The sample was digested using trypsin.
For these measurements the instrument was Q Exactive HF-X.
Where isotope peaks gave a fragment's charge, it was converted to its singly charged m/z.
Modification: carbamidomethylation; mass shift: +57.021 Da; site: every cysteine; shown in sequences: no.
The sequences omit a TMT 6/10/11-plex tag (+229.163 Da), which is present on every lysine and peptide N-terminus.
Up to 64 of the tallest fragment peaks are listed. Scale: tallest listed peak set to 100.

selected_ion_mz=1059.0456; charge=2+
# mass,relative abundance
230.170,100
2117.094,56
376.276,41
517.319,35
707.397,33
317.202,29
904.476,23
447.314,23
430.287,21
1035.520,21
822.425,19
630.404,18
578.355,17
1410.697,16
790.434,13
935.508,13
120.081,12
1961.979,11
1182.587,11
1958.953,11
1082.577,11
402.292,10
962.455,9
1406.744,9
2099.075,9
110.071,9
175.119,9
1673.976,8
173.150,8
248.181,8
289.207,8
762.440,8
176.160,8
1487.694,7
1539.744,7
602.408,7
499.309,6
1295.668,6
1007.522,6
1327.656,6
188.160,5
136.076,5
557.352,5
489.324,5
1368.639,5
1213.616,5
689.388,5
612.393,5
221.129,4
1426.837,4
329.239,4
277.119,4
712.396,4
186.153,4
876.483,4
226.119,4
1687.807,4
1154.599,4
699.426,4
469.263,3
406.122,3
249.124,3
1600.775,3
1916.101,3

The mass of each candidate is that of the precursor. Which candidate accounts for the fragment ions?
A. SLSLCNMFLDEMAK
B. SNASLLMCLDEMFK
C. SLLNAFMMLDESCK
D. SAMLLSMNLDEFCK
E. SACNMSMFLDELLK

Answer: A
Per candidate, the matched b and y ions number 23 for A, 2 for B, 4 for C, 2 for D and 2 for E.

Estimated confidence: 0.99
Fragment matches:
230.170	whole tag
2117.094	p
376.276	y1
517.319	b3
707.397	y4
317.202	b1
904.476	b6
447.314	y2
430.287	b2
1035.520	b7
822.425	y5
630.404	b4
578.355	y3
1410.697	b10
790.434	b5
935.508	y6
120.081	imm(F)
1182.587	b8
1082.577	y7
402.292	a2
289.207	a1
762.440	a5
1487.694	y10
1539.744	b11
602.408	a4
499.309	b3-H2O
1295.668	b9
1007.522	a7
1327.656	y9
489.324	a3
1213.616	y8
689.388	y4-H2O
612.393	b4-H2O
876.483	a6
1687.807	y12
1154.599	a8
406.122	CNM internal
1600.775	y11